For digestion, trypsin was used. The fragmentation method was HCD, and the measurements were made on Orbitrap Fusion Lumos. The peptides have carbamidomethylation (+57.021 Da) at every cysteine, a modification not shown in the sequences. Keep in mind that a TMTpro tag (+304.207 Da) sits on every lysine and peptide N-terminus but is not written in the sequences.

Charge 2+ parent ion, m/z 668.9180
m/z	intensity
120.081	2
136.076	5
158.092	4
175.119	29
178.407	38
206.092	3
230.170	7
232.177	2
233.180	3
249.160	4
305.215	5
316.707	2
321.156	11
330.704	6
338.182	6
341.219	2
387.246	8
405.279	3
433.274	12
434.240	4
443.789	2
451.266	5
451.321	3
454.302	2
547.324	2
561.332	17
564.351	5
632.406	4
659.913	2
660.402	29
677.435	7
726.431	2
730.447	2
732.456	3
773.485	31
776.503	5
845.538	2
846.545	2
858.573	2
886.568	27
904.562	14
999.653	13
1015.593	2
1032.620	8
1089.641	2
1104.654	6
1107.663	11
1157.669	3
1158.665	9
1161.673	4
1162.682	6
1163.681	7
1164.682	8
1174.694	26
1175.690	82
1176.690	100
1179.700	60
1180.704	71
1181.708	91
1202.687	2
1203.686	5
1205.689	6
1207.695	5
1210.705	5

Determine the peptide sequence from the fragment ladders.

The 2+ precursor ion, m/z 668.9180, has neutral mass 1335.821 Da.

y series read C-terminus first; origin at water plus a proton (19.018):
y1 175.119: +156.101 = R
y2 338.182: +163.063 = Y
y3 451.266: +113.084 = L/I
y4 564.351: +113.085 = L/I
y5 677.435: +113.084 = L/I
y6 776.503: +99.068 = V
y7 904.562: +128.059 = Q
Mass difference, last y ion to MH+: 432.27 = Q with the terminal +304.21

Starting from a proton (1.007), the b series reads from the N-terminus:
b1 433.274: +432.267 = Q with the terminal +304.21
b2 561.332: +128.058 = Q
b3 660.402: +99.070 = V
b4 773.485: +113.083 = L/I
b5 886.568: +113.083 = L/I
b6 999.653: +113.085 = L/I
How far from the last b ion to MH+ minus water? 319.17 = possibly R + Y (order not shown)

Peptide: QQVLLLYR | calculated mass: 1335.820 Da. The mass differences alone cannot distinguish L from I.

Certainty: firm
Interpreted peaks: y1 at 175.12, y2 at 338.18, y3 at 451.27, y4 at 564.35, y5 at 677.44, y6 at 776.50, y7 at 904.56, b1 at 433.27, b2 at 561.33, b3 at 660.40, b4 at 773.49, b5 at 886.57, b6 at 999.65, y1-NH3 at 158.09, y2-NH3 at 321.16, y3-NH3 at 434.24, y4-NH3 at 547.32, y5-NH3²⁺ at 330.70, a1 at 405.28, a3 at 632.41, a5 at 858.57, precursor-H2O²⁺ at 659.91, internal QVL at 341.22, internal QVLL at 454.30, immonium Y at 136.08, intact tag at 305.22